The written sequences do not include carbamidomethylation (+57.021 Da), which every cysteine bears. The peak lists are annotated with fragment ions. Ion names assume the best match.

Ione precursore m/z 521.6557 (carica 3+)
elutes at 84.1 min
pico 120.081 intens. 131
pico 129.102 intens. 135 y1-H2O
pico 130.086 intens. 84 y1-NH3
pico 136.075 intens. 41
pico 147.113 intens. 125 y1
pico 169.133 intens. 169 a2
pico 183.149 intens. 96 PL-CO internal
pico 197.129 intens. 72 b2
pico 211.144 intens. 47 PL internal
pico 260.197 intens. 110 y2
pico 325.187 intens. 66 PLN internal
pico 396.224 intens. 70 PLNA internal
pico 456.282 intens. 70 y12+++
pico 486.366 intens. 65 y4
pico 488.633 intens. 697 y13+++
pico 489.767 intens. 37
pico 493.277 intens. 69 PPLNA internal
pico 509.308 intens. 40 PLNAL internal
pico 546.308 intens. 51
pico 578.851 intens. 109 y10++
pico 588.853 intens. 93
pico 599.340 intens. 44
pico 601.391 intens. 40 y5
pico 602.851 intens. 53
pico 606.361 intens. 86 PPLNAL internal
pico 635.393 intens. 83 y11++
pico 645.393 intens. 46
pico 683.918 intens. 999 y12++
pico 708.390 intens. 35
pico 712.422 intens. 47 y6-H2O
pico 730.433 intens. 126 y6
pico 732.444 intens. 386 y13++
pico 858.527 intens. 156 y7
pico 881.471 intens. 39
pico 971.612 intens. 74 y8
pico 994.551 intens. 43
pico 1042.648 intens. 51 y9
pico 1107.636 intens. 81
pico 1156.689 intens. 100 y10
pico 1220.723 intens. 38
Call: VPPLNALKEDLLLK
Confidence: near certain, 99%
Modifications: none; Precursor mass error: +0.6 ppm; Share of listed intensity explained: 85%; Protein match: phosphatidate cytidylyltransferase (KIW84_054312, A0A9D4WU11); Residues: 66-79; Order not fixed by the main ion series: none

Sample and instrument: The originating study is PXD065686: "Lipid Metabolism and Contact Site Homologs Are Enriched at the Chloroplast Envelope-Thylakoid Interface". The sample was taken from Lathyrus oleraceus. The sample: material: chloroplast membrane fraction; extract: sucrose gradient membrane fraction, in-gel tryptic digest. Proteins were digested with trypsin. Data acquired on Orbitrap Eclipse.